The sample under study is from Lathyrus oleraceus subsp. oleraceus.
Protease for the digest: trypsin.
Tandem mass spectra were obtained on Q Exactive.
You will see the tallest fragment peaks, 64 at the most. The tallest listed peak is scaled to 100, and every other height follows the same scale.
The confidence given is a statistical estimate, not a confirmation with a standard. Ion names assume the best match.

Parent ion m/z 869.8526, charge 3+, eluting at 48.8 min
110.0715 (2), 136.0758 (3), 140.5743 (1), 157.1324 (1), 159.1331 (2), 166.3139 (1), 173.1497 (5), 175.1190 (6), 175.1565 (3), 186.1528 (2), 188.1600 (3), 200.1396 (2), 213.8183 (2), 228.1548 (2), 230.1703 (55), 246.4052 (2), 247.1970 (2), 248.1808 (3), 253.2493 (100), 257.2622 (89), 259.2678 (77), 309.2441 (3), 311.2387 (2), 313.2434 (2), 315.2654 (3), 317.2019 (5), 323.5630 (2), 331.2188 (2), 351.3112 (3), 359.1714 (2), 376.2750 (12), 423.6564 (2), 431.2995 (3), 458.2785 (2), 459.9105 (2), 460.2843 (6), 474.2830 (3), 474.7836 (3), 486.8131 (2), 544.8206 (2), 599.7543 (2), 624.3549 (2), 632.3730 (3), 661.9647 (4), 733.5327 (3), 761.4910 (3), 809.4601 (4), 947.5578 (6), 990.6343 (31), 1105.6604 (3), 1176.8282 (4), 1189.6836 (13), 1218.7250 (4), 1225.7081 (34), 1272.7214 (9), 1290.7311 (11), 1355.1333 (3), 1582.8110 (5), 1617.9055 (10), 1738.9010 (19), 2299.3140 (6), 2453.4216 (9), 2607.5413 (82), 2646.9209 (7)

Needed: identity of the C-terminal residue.
Lysine, i.e. K.

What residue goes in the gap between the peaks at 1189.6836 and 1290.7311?
The gap amounts to 101.0475; the matching residue is threonine (T) at residue mass 101.0477.

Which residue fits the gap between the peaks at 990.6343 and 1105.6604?
Difference 115.0261, in line with aspartate (D) (residue mass 115.0269).

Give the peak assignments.
| m/z | ion |
|---|---|
| 376.2750 | y1 |
| 733.5327 | y2 |
| 431.2995 | y3++ |
| 990.6343 | y4 |
| 1105.6604 | y5 |
| 317.2019 | b1 |
| 761.4910 | b3 |
| 947.5578 | b5 |
| 474.2830 | b5++ |
| 1189.6836 | b7 |
| 1290.7311 | b8 |
| 1617.9055 | b11 |
| 809.4601 | b11++ |
| 486.8131 | y4-H2O++ |
| 544.8206 | y5-NH3++ |
| 1272.7214 | b8-H2O |
| 2607.5413 | prec |
| 230.1703 | whole tag |

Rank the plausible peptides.
* (tmt)-SSK(tmt)GELETVLDEQK(tmt)K(tmt) (99%)

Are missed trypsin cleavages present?
Count: 2. Location: after K3 and K14.

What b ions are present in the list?
b1, b3, b5, b7, b8 and b11.

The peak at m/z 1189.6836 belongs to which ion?
m/z 1189.6836 = b7; the first 7 residues (SSKGELE), charge 1+.

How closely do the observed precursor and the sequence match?
We calculate m/z 869.8507, so the error is +2.2 ppm.